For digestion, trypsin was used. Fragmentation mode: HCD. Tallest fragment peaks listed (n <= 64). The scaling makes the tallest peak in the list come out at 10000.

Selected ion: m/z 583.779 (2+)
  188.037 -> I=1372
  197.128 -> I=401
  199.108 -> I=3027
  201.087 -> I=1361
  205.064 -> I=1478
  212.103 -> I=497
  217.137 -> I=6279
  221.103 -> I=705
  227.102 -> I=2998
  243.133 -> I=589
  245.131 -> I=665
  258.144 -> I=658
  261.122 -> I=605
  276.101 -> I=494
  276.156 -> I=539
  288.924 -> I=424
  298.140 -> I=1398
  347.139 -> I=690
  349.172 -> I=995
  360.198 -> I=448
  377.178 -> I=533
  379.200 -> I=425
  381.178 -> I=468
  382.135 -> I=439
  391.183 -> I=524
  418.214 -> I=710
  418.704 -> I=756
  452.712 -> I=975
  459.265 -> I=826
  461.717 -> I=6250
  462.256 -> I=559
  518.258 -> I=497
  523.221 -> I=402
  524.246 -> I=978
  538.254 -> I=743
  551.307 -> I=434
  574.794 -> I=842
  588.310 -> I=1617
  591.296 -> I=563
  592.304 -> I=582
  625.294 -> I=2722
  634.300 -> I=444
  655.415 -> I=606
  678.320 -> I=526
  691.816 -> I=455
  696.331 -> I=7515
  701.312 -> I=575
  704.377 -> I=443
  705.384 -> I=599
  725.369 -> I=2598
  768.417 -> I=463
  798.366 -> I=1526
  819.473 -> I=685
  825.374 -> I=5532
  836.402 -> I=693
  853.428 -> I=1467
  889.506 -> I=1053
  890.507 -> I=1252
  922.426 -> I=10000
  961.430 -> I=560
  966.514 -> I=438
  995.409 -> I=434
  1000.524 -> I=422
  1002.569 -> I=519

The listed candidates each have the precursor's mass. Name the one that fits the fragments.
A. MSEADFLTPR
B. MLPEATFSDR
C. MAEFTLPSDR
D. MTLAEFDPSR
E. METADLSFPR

B
The counts of b and y ions that match are 1 for A, 9 for B, 3 for C, 1 for D and 1 for E.

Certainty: 0.99
Fragment matches: {"y3": 377.18, "y4": 524.25, "y5": 625.29, "y6": 696.33, "y7": 825.37, "y8": 922.43, "y8(2+)": 461.72, "y9(2+)": 518.26, "b2": 245.13, "y6-H2O": 678.32, "y8-H2O(2+)": 452.71, "a2": 217.14, "PE-CO internal": 199.11, "EA internal": 201.09, "PE internal": 227.10, "PEA internal": 298.14}
Another precursor seems to contribute: GM[Oxidation]YPYFDEK, charge 2, m/z 583.25; its peaks: b2 205.06, y2 276.16, y3 391.18, y4 538.25, y5 701.31, y6 798.37, y7 961.43